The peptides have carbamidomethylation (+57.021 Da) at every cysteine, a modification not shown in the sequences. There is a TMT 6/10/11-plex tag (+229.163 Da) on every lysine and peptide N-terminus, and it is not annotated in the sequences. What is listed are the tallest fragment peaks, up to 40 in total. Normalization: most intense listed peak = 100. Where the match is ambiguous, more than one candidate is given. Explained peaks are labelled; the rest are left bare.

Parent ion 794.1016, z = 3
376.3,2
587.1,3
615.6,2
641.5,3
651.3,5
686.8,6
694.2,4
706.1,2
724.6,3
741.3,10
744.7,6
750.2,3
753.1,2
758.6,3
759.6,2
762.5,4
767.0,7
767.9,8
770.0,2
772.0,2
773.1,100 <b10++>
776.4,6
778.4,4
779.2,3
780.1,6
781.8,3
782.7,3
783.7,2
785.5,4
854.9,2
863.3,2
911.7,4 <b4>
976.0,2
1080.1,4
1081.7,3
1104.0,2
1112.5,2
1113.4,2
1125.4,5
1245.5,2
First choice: INKPGNM(ox)IMAFSNLAER [tentative]; or INKPGNMIM(ox)AFSNLAER [speculative]
The doubt is over which residue is modified.
Protein match: Ubiquitin conjugation factor E4 A (UBE4A, Q14139)
Neutral mass: 2379.283 Da

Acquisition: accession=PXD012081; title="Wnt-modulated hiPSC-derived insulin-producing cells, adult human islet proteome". Organism of origin: Homo sapiens. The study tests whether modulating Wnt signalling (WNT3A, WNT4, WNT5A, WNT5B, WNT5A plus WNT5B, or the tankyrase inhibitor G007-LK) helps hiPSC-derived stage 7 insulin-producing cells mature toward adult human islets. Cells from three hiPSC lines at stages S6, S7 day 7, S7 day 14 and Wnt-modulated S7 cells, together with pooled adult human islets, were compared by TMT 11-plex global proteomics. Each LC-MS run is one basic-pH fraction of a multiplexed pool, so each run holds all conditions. The sample was digested using trypsin. The peptide ions were fragmented by CID; the mass spectrometer was Orbitrap Fusion. Fragment tolerance: 0.5 m/z.